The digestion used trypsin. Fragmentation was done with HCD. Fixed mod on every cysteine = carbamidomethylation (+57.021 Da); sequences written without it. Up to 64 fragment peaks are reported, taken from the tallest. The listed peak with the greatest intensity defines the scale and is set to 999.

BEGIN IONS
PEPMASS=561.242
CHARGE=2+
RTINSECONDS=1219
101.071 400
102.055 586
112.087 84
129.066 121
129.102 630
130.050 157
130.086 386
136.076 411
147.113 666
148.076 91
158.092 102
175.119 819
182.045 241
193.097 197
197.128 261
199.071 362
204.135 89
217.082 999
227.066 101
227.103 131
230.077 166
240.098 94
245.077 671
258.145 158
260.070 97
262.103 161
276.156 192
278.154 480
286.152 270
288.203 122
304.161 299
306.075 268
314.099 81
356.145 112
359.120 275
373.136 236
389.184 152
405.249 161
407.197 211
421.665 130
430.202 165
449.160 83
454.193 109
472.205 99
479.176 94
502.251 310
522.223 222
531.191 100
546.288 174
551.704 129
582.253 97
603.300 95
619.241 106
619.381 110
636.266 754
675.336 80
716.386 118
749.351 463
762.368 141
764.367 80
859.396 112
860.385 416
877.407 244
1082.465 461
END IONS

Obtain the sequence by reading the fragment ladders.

A neutral mass of 1120.469 Da follows from the precursor at m/z 561.242 with charge 2+.

y ladder, read from the C-terminal end, beginning with water plus a proton (19.018):
y1 147.113: +128.095 = K
y2 278.154: +131.041 = M
y3 407.197: +129.043 = E
y4 522.223: +115.026 = D
y5 636.266: +114.043 = N
y6 749.351: +113.085 = L/I
y7 877.407: +128.056 = Q
MH+ minus the last y ion: 244.07 = tentatively D + E, or M(+15.99) + P, order unknown

b series, N-terminal end first, starting from the mass of a proton (1.007):
b2 245.077: +244.070 = tentatively D + E, or M(+15.99) + P, order unknown
b3 373.136: +128.059 = Q

That gives <gap 244.070>QLNDEMK; these steps do not settle the rest. L stands for leucine or isoleucine, which have the same mass.

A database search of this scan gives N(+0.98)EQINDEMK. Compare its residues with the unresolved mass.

- N(+0.98)E: calculated 244.070, observed 244.070
Total: 1120.471 Da calculated, 1120.469 Da from the precursor.

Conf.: secure, 99%
Peak annotations: a2+ (217.08), y5+ (636.27), b2+ (245.08), y1+ (147.11), y1-H2O+ (129.10), imm E (102.06), y2+ (278.15), y6+ (749.35), y7-NH3+ (860.39), imm Q (101.07), y1-NH3+ (130.09), internal-NDE (359.12), y7+ (877.41), b3+ (373.14), y4+ (522.22), y3+ (407.20), internal-ND (230.08), y7-H2O++ (430.20), y3-H2O+ (389.18), y7-H2O+ (859.40), y5-NH3+ (619.24), b2-H2O+ (227.07), internal-INDE (472.21), b5-H2O+ (582.25)